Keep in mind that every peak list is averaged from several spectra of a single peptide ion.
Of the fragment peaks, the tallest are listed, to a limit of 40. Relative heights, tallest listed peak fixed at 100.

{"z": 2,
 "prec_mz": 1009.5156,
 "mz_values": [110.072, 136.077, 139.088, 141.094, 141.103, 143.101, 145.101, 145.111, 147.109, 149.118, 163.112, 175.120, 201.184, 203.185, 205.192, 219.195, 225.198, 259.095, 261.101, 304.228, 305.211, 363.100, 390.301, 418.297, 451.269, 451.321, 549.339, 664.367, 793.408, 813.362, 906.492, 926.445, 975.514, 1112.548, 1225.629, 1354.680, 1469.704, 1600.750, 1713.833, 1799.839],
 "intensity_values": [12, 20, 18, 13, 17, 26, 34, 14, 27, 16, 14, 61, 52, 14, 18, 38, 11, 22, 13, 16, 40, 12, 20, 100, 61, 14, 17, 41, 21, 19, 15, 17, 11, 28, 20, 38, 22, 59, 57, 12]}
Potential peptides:
#1 [+304.2054]-IMDELSVISC[+57.0215]DLYR (prob. 99%)
Mods: an iTRAQ 8-plex tag on the N-terminus and carbamidomethylation on C10 | Formula: C80[13C]7H144N21[15N]O28S2 | Calculated mass: 2017.0167 Da | Matched intensity: 58% | Order taken from the database: S6-V7, S9-D11, L12-Y13
Peak labels:
136.077	imm. Y
175.120	y1
305.211	intact tag
363.100	int. SC[+57.0215]D
390.301	a1
418.297	b1
451.269	y3
549.339	b2
664.367	b3
793.408	b4
813.362	y6
906.492	b5
926.445	y7
975.514	b6-H2O
1112.548	y9
1225.629	y10
1354.680	y11
1469.704	y12
1600.750	y13

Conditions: Source species: Escherichia coli. Precursors were fragmented using HCD.